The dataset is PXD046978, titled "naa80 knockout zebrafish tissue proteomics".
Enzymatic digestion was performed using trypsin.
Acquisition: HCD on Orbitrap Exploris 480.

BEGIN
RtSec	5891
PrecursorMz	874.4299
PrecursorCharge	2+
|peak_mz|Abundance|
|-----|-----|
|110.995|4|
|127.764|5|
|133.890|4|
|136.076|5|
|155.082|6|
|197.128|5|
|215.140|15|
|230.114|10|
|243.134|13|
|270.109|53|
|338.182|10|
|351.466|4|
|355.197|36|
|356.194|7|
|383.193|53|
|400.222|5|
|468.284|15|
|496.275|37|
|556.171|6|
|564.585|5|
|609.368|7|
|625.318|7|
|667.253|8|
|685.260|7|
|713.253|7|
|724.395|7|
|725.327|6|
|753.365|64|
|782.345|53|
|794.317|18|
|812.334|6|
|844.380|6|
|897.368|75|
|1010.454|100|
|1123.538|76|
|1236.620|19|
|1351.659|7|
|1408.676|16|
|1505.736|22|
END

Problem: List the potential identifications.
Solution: LEPGDIIIDGGNSEYR
Match probability: 0.99
Other candidates: nothing close

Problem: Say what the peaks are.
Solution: 136.076: imm. Y; 155.082: internal-PG; 215.140: a2; 243.134: b2; 270.109: internal-PGD; 338.182: y2; 383.193: internal-PGDI; 496.275: internal-PGDII; 625.318: b6; 725.327: y6; 753.365: y14^2; 782.345: y7; 897.368: y8; 1010.454: y9; 1123.538: y10; 1236.620: y11; 1351.659: y12; 1408.676: y13; 1505.736: y14

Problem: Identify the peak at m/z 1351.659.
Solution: The annotation at m/z 1351.659 is y12, which stands for the last 12 residues (DIIIDGGNSEYR), charge 1+.

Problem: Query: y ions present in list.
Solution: y2, y6, y7, y8, y9, y10, y11, y12, y13 and y14.

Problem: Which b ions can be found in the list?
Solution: b2 and b6.